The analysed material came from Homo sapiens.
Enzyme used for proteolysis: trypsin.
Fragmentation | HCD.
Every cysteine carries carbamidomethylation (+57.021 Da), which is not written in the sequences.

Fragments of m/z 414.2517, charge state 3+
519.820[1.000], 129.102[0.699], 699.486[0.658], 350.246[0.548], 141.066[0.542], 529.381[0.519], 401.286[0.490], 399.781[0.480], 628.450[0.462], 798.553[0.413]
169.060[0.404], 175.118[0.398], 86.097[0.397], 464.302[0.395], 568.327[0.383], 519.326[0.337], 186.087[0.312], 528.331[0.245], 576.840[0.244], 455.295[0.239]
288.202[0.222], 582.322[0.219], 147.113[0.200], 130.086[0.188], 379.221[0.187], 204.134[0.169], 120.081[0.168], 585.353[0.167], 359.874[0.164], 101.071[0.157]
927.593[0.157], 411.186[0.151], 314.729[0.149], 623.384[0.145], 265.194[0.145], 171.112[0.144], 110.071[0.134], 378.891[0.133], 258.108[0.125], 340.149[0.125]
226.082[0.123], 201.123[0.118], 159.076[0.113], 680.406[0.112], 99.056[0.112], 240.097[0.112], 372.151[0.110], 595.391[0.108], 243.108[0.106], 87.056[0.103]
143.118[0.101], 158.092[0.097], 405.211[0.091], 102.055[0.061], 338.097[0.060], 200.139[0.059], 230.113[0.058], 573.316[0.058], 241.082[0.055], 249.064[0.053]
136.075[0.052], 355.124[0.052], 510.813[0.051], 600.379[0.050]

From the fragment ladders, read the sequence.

A precursor at m/z 414.2517 with charge 3+ means a neutral mass of 1239.733 Da.

We read the y series from the C-terminus, starting from water plus a proton (19.018):
y1 175.118: +156.100 = R
y2 288.202: +113.084 = L/I
y3 401.286: +113.084 = L/I
y4 529.381: +128.095 = K
y5 628.450: +99.069 = V
y6 699.486: +71.036 = A
y7 798.553: +99.067 = V
y8 927.593: +129.040 = E
Delta mass, final y ion to intact peptide (MH+): 313.15 = an open gap

Partial sequence: [gap 313.15]EVAVKLLR. L stands for leucine or isoleucine, which have the same mass.

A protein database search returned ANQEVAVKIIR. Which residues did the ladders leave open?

313.15 = ANQ (calculated 313.139)
Calculated mass 1239.730 Da; observed 1239.733 Da.

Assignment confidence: high
Interpreted peaks: y1 (175.118); y2 (288.202); y3 (401.286); y4 (529.381); y4++ (265.194); y5 (628.450); y5++ (314.729); y6 (699.486); y6++ (350.246); y7 (798.553); y7++ (399.781); y8 (927.593); y8++ (464.302); y9++ (528.331); y10++ (585.353); b2 (186.087); y8-H2O++ (455.295); y9-H2O++ (519.326); y9-NH3++ (519.820); y10-NH3++ (576.840); b2-NH3 (169.060); a2 (158.092); int VA-CO (143.118); int VA (171.112); int QE-CO (230.113); int QE-H2O (240.097); int NQ (243.108); int QE (258.108); int NQE (372.151); L/I immonium (86.097); N immonium (87.056); Q immonium (101.071); E immonium (102.055)